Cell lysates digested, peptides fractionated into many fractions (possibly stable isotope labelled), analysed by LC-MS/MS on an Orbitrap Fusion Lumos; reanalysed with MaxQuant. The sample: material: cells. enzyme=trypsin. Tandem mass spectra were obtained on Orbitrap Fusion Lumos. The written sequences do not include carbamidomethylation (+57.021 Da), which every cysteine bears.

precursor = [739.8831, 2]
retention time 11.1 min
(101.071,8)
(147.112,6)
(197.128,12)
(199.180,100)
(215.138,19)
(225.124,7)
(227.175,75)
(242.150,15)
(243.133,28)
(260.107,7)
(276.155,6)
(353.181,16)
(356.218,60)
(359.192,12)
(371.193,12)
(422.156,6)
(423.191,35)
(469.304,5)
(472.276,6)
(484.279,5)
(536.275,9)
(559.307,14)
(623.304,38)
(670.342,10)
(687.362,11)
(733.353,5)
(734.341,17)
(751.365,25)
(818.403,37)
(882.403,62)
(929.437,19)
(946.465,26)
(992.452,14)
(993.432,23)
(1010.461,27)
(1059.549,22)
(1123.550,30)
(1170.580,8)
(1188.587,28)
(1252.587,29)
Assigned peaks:
m/z 147.112: y1 +K
m/z 276.155: y2 +E
m/z 423.191: y3 +M(+15.99)
m/z 536.275: y4 +I
m/z 623.304: y5 +S
m/z 751.365: y6 +Q
m/z 882.403: y7 +M
m/z 1010.461: y8 +Q
m/z 1123.550: y9 +L
m/z 1252.587: y10 +E
m/z 227.175: b2 +IL
m/z 356.218: b3 +E
m/z 469.304: b4 +L
m/z 359.192: y3-CH4SO
m/z 472.276: y4-CH4SO
m/z 559.307: y5-CH4SO
m/z 687.362: y6-CH4SO
m/z 733.353: y6-H2O
m/z 734.341: y6-NH3
m/z 818.403: y7-CH4SO
m/z 946.465: y8-CH4SO
m/z 992.452: y8-H2O
m/z 993.432: y8-NH3
m/z 1059.549: y9-CH4SO
m/z 1188.587: y10-CH4SO
m/z 199.180: a2
m/z 215.138: int. LE-CO
m/z 225.124: int. LE-H2O
m/z 242.150: int. LQ
m/z 243.133: int. LE
m/z 260.107: int. QM
m/z 353.181: int. ELQ-H2O
m/z 371.193: int. ELQ
m/z 484.279: int. LELQ
m/z 101.071: imm. Q
Best match: ILELQMQSIM(+15.99)EK (confident, 99%)
Modified residues: oxidation on M10 | Share of listed intensity explained: 94%